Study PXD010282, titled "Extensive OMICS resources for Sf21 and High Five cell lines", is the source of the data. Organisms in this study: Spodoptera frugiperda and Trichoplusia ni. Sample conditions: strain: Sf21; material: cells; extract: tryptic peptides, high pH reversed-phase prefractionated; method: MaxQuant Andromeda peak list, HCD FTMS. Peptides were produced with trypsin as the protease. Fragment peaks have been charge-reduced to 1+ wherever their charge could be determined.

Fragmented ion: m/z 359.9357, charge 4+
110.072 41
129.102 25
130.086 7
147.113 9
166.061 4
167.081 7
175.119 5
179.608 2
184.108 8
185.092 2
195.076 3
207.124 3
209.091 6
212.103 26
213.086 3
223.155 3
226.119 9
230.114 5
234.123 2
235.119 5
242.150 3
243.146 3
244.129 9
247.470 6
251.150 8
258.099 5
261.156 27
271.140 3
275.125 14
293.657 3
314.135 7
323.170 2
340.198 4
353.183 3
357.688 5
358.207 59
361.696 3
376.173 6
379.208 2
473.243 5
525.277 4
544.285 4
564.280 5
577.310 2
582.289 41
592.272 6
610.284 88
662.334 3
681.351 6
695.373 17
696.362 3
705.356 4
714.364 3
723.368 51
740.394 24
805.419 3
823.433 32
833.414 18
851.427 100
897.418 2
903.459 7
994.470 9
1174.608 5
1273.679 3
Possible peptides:
* HHTPHLQPMPNK (confident, 99%)
Calculated mass: 1435.7143 Da | Error: -0.4 ppm | Bonds covered: 8 of 11 | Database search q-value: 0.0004 | Order not shown by the fragments: P4-H5, P8-M9
Peak labels:
* 110.072 = imm H
* 129.102 = y1-H2O
* 130.086 = y1-NH3
* 147.113 = y1
* 179.608 = y3^2+
* 184.108 = int PN-CO
* 207.124 = int PH-CO
* 212.103 = int PN
* 223.155 = int HL-CO
* 226.119 = int QP
* 235.119 = int PH
* 242.150 = int LQ
* 243.146 = y2-H2O
* 244.129 = y2-NH3
* 251.150 = int HL
* 261.156 = y2
* 275.125 = b2
* 293.657 = y5^2+
* 340.198 = y3-H2O
* 353.183 = b6-H2O^2+
* 357.688 = y6^2+
* 358.207 = y3
* 376.173 = b3
* 379.208 = int HLQ
* 582.289 = a5
* 592.272 = b5-H2O
* 610.284 = b5
* 695.373 = a6
* 705.356 = b6-H2O
* 714.364 = y6
* 723.368 = b6
* 823.433 = a7
* 833.414 = b7-H2O
* 851.427 = b7